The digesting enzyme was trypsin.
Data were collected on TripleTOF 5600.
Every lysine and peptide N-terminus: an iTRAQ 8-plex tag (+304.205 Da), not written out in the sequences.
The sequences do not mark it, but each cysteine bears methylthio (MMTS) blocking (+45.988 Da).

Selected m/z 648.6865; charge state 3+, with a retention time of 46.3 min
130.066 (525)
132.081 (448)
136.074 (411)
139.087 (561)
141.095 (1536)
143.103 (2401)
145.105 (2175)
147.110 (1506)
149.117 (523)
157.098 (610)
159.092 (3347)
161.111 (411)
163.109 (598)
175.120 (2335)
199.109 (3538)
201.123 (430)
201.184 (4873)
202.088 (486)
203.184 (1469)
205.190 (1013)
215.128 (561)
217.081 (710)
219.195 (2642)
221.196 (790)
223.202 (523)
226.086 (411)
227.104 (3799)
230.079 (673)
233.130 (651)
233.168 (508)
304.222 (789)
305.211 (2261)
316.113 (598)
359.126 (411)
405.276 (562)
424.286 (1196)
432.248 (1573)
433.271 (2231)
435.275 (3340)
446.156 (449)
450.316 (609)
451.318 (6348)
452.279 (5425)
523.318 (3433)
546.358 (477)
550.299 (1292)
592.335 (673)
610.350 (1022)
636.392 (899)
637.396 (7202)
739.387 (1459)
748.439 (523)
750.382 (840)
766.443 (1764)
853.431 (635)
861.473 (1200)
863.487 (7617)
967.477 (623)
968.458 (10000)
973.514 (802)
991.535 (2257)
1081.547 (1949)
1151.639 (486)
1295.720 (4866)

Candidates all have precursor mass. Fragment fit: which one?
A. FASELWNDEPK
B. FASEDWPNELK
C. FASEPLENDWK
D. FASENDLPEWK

Select D (FASENDLPEWK). The b and y ion matches total 5 for A, 5 for B, 6 for C and 12 for D.

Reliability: 90%
Fragment assignments:
968.458 b6
863.487 y4
637.396 y2
451.318 y1
452.279 b1
227.104 int(PE)
199.109 int(PE-CO)
523.318 b2
159.092 imm W
305.211 intact tag
1081.547 b7
766.443 y3
432.248 y4++
739.387 b4
424.286 a1
610.350 b3
217.081 int(SE)
230.079 int(ND)
592.335 b3-H2O
853.431 b5
748.439 y3-H2O